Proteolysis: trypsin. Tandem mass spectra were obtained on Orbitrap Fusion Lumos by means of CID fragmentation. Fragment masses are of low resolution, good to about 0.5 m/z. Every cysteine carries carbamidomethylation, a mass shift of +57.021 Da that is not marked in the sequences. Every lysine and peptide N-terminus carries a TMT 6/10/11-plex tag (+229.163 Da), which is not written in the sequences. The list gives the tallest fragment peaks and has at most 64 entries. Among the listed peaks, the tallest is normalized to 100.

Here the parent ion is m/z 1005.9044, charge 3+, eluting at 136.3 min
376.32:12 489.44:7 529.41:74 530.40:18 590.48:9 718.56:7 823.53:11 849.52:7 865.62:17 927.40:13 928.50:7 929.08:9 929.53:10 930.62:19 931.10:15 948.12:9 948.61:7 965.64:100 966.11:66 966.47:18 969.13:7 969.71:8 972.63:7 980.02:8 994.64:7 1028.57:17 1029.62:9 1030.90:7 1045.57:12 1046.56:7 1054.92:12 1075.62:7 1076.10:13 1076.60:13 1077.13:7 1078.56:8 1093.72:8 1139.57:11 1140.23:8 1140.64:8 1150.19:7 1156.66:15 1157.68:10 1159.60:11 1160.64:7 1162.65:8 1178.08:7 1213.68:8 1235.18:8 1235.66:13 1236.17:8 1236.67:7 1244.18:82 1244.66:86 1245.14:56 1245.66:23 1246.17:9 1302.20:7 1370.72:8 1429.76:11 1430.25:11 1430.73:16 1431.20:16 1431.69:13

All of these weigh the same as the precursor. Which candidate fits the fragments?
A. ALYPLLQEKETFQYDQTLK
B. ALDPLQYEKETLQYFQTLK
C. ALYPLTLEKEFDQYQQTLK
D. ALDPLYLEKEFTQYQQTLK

Answer B: ALDPLQYEKETLQYFQTLK. Series b and y, matched ions: 10 for A, 20 for B, 6 for C and 9 for D.

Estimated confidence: 99%
Interpreted peaks: 376.32 y1 +K; 489.44 y2 +L; 590.48 y3 +T; 718.56 y4 +Q; 865.62 y5 +F; 1028.57 y6 +Y; 1156.66 y7 +Q; 1370.72 y9 +TL; 929.53 y11++ +KE; 1244.66 y16++; 529.41 b3 +ALD; 1159.60 b8; 823.53 b10++ +KE; 930.62 b12++ +TL; 994.64 b13++ +Q; 1076.10 b14++ +Y; 1213.68 b16++ +FQ; 849.52 b6-H2O; 530.40 b3 iso1; 1029.62 y6 iso1; 1157.68 y7 iso1; 1160.64 b8 iso1